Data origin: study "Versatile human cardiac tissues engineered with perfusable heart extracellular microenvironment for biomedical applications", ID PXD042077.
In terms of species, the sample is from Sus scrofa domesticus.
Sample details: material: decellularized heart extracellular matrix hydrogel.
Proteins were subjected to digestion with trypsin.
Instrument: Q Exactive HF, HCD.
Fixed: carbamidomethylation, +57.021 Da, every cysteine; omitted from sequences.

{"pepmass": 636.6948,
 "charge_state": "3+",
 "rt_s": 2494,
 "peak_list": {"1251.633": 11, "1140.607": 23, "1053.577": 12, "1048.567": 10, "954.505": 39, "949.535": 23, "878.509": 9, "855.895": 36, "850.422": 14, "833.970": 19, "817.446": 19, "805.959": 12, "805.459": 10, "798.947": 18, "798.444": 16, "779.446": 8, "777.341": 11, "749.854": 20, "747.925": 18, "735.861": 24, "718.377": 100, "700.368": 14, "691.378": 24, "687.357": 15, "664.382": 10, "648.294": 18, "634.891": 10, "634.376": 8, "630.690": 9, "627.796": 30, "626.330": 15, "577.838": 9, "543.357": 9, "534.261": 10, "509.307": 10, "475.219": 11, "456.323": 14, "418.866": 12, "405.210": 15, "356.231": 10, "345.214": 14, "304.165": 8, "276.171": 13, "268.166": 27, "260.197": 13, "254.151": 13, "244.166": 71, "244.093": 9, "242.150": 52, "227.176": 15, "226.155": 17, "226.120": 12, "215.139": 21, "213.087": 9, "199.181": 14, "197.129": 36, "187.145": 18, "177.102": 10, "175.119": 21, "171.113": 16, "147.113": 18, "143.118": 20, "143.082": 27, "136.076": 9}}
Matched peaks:
147.113,y1
244.166,y2
345.214,y3
718.377,y6
817.446,y7
954.505,y8
1053.577,y9
1140.607,y10
691.378,y12++
747.925,y13++
798.444,y14++
833.970,y15++
143.082,b2
242.150,b3
226.155,y2-H2O
700.368,y6-H2O
1251.633,y11-NH3
509.307,b6-H2O
630.690,parent-H2O+++
143.118,int(AV-CO)
171.113,int(AV)
187.145,int(TL-CO)
197.129,int(VP)
199.181,int(LL-CO)
215.139,int(TL)
227.176,int(LL)
475.219,int(PEFT)
798.947,y14++ iso1
Possible peptides:
#1 AAVATLLQSVHVPEFTPK: confident, 99%
Formula: C88H142N22O25
Matched intensity: 57%
Backbone bonds with an ion: 13 of 17
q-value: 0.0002
Protein: Ubiquitin-like modifier-activating enzyme 1 (UBA1, A0A0B8RZ10)
Residues: 785-802
Species: Sus scrofa
Observed mass: 1907.063 Da
Order taken from the database: L7-Q8, P13-F15